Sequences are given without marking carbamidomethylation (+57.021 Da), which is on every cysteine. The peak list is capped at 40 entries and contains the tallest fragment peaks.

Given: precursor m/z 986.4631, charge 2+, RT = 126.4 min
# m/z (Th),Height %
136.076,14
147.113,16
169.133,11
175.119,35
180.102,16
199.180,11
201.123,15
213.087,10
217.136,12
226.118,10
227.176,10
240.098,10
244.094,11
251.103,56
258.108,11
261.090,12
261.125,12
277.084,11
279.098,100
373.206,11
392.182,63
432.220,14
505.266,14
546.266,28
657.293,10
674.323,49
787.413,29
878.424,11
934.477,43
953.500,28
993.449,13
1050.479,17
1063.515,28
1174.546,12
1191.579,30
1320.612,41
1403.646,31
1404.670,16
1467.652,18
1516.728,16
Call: DYLLM[+15.9949]EQEFIQNQER
Match probability: 0.99
Modifications: oxidation on M5 | Molecular formula: C85H130N22O30S | Theoretical neutral mass: 1970.9044 Da | Mass error: +3.7 ppm | Share of listed intensity explained: 76% | Bond coverage: 12 of 14 | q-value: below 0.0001 | Protein: Probable 26S proteasome regulatory subunit 4 (rpt-2, O16368) | Position in protein: 73-87 | Measured neutral mass: 1970.912 Da | Order not shown by the fragments: D1-Y2, Q13-E14
Ion assignments: y1 +R 175.119 | y3 +QE 432.220 | y4 +N 546.266 | y5 +Q 674.323 | y6 +I 787.413 | y7 +F 934.477 | y8 +E 1063.515 | y9 +Q 1191.579 | y10 +E 1320.612 | y11 +M[+15.9949] 1467.652 | b2 +DY 279.098 | b3 +L 392.182 | b4 +L 505.266 | y5-NH3 657.293 | y9-NH3 1174.546 | y11-CH4SO 1403.646 | b2-H2O 261.090 | a2 251.103 | internal LL-CO 199.180 | internal LL 227.176 | internal EQ-H2O 240.098 | internal EQ 258.108 | internal LM[+15.9949] 261.125 | internal M[+15.9949]E 277.084 | Imm-Y 136.076

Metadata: Organisms in this study: Caenorhabditis elegans and Homo sapiens. Digest: trypsin. The spectra come from Q Exactive HF, and fragmentation was by HCD.